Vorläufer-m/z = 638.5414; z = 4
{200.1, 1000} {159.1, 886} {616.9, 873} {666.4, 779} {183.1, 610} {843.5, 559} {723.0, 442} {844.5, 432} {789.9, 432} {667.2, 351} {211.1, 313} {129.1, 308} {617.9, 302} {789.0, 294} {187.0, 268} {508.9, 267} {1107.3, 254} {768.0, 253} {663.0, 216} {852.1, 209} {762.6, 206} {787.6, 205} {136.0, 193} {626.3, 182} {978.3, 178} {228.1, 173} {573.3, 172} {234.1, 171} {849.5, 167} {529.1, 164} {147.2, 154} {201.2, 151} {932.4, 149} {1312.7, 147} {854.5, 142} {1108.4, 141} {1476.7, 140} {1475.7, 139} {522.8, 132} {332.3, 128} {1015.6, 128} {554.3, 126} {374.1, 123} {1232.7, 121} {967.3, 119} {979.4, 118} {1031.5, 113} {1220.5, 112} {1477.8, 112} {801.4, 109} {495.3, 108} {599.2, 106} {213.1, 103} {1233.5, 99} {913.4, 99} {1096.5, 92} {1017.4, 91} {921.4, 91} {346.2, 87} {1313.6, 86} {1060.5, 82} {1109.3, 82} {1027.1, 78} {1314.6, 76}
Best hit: SVDRM[Oxidation]EDEELVSEFRTFCQSK
Reliability: high
Next best: none close
Modified residues: oxidation on M5; Explained intensity: 39%; Source protein: acetyl-CoA carboxylase (LOC108715603, A0A1L8HZX3)
Ions assigned:
y1-H2O: 129.1
y1: 147.2
a2: 159.1
b2: 187.0
y2: 234.1
y8²⁺: 508.9
b9²⁺: 554.3
y9²⁺: 573.3
y10²⁺: 616.9
y11²⁺: 666.4
y12²⁺: 723.0
y13²⁺: 787.6
y14²⁺: 852.1
b8: 978.3
b8 13C: 979.4
b9: 1107.3
b9 13C: 1108.4
b10: 1220.5
y20²⁺ or y10: 1232.7

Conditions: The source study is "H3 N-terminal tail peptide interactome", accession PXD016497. Species sampled: Xenopus laevis. Enzyme: trypsin. Note that the data were acquired on Orbitrap Fusion with HCD fragmentation. MS2 resolution: low (0.5 m/z tolerance).